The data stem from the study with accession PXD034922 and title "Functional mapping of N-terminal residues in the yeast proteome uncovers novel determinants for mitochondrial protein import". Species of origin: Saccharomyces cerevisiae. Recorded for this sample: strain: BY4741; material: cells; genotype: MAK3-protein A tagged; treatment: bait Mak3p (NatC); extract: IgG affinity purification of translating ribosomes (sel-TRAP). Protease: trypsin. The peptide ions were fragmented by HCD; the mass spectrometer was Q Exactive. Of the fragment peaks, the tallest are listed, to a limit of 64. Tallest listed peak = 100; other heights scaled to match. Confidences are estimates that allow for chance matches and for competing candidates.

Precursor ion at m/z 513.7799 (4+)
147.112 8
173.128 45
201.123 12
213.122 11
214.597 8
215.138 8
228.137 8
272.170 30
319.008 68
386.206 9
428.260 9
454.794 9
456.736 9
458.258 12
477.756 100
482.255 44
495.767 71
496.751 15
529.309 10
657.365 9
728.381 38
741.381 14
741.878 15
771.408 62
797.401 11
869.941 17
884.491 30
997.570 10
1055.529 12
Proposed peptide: ISLKEPEEEIINQERPK
Match confidence: 0.99
PTMs: none; Calculated mass: 2051.0899 Da; Error: +0.3 ppm; Cleavages seen: 9 of 16; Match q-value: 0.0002; Residues the ladder does not order: I1-S2, K4-E5, P6-E9, E14-P16
Peaks accounted for:
ion	m/z
y1+	147.112
y4+	529.309
y5+	657.365
y6+	771.408
y6++	386.206
y7+	884.491
y8+	997.570
y12++	741.381
y14++	869.941
b2+	201.123
b9+	1055.529
y13-NH3++	797.401
a2+	173.128
internal-SLKE	458.258
y12++ M+1	741.878